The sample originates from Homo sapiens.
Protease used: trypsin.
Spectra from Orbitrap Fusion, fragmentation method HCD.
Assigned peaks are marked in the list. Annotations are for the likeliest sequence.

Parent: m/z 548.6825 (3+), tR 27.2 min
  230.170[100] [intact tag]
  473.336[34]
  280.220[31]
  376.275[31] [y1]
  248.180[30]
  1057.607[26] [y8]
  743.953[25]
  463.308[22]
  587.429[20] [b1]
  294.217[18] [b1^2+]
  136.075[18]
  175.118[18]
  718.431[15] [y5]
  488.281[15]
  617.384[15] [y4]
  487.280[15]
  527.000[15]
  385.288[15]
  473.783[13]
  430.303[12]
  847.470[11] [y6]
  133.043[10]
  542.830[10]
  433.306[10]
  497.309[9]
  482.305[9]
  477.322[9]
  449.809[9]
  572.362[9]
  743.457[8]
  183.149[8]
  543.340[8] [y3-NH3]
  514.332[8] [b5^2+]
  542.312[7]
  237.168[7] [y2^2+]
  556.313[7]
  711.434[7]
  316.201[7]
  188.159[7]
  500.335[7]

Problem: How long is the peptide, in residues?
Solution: 9 amino acid residues.

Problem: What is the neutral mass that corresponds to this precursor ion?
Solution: Neutral mass: 1643.026 Da; formula: (m/z − 1.00728) × 3.

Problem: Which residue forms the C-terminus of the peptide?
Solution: That is lysine (K).

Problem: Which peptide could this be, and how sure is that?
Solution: [TMT6plex]-K[TMT6plex]PIETGSPK[TMT6plex] [99%]

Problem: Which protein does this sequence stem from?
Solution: Serine/arginine-rich splicing factor 11 (SRSF11, Q05519), residues 443 to 451.